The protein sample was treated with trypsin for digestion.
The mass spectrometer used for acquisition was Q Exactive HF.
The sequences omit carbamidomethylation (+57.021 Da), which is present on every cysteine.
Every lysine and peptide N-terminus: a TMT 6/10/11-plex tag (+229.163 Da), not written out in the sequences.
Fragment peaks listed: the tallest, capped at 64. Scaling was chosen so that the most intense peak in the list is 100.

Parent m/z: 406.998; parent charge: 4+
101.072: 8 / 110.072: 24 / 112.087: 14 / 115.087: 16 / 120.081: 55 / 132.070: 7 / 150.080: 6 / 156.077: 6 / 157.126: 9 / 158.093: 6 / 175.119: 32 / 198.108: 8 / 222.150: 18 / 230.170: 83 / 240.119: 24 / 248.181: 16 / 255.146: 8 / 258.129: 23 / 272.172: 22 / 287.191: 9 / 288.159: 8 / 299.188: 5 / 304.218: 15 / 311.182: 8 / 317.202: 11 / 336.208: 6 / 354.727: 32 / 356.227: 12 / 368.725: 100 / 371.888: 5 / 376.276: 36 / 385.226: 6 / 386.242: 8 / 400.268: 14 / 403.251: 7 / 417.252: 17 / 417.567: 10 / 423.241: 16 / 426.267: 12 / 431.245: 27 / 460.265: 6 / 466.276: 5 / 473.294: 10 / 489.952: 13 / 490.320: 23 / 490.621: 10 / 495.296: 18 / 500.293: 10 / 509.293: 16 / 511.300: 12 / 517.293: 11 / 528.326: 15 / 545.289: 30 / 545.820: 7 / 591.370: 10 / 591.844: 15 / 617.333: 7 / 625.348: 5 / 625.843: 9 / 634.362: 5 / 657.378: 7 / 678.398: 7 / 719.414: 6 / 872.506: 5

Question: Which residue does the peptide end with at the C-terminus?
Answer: That is lysine (K).

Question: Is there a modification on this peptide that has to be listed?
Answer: No modification to report.

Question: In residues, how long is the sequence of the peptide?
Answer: Residue count: 11.

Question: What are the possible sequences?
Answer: GRPGRPPSTNK
Conf.: 0.99

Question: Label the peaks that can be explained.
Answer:
- y1+, 376.276
- y2+, 490.320
- y3+, 591.370
- y4+, 678.398
- y6+, 872.506
- y9++, 591.844
- b1+, 287.191
- b2++, 222.150
- b4++, 299.188
- b10++, 625.348
- y2-NH3+, 473.294
- b2-NH3+, 426.267
- b5-NH3++, 368.725
- b6-NH3++, 417.252
- b8-NH3++, 509.293
- internal RPG, 311.182
- immonium R-NH3, 112.087
- intact tag, 230.170